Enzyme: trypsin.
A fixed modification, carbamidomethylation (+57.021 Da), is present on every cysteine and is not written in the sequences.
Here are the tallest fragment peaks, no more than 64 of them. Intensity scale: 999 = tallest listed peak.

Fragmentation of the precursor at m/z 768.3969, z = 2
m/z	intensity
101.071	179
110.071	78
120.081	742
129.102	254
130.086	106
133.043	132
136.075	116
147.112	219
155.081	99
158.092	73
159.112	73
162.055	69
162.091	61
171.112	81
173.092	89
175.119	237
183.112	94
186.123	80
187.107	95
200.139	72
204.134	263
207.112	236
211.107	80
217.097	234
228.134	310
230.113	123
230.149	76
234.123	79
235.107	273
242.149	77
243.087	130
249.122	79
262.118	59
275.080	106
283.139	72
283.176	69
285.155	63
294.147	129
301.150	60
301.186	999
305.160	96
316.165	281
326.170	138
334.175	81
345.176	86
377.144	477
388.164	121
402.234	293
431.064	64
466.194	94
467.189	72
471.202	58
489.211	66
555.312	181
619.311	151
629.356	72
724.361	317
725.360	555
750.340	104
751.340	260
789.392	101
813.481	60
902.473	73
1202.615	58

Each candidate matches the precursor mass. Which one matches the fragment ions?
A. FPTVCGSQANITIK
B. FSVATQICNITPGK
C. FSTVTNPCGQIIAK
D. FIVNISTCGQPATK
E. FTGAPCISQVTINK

Answer B: FSVATQICNITPGK.

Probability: 0.99
Fragment ions: 301.186 = y3+, 120.081 = F immonium, 402.234 = y4+, 316.165 = b3-H2O+, 235.107 = b2+, 204.134 = y2+, 129.102 = y1-H2O+, 207.112 = a2+, 217.097 = b2-H2O+, 147.112 = y1+, 101.071 = Q immonium, 133.043 = C(cam) immonium, 388.164 = int(ICN), 130.086 = y1-NH3+, 789.392 = y7+, 187.107 = y2-NH3+, 334.175 = b3+, 186.123 = y2-H2O+, 902.473 = y8+, 283.139 = int(ATQ-H2O), 629.356 = y6+, 283.176 = y3-H2O+, 489.211 = int(CNIT), 301.150 = int(ATQ), 1202.615 = y11+